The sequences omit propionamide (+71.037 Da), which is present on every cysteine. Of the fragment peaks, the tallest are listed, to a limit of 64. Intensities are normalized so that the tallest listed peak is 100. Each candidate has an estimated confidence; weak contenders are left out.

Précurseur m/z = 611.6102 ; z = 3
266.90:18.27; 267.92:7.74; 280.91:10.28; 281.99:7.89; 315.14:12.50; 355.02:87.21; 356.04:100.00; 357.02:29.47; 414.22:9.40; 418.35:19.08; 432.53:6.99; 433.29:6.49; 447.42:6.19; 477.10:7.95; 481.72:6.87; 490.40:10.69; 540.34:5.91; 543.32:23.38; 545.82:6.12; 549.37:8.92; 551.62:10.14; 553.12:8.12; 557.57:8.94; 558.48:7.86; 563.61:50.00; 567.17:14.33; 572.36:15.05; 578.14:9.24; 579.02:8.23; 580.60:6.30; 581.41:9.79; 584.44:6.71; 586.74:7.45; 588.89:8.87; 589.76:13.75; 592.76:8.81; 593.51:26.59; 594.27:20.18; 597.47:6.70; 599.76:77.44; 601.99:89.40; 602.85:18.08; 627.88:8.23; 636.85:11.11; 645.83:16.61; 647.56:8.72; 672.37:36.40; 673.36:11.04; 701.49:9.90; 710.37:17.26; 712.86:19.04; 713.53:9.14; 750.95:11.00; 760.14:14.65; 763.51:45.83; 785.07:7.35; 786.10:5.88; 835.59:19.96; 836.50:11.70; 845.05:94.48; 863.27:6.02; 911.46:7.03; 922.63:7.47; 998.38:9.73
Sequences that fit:
1. GSYTMHFSSYEEVPAK (99%)
PTMs: none; Chemical formula: C82H117N19O27S; Theoretical neutral mass: 1831.8087 Da; Precursor mass error: +0.0 ppm; Share of listed intensity explained: 40%; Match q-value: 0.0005; Stretches of unproven order: H6-S8, P14-K16
What each peak is: y3 at 315.14; y4 at 414.22; y7 2+ at 418.35; b8-H2O 2+ at 447.42; b5 at 540.34; y5 at 543.32; y14 3+ at 563.61; b10-H2O 2+ at 572.36; b10 2+ at 581.41; y15 3+ at 592.76; b11-H2O 2+ at 636.85; b11 2+ at 645.83; y11 2+ at 647.56; y6 at 672.37; y6 isotope at 673.36; b12-H2O 2+ at 701.49; b12 2+ at 710.37; y12 2+ at 712.86; b13-H2O 2+ at 750.95; b13 2+ at 760.14; y13 2+ at 763.51; y14 2+ at 845.05; b8 at 911.46; y8 at 922.63; b9 at 998.38

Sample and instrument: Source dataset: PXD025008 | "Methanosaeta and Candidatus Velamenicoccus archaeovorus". Digestion protease: trypsin. Instrument: LTQ Orbitrap Velos, CID. The fragment scans are low resolution (about ±0.5 m/z).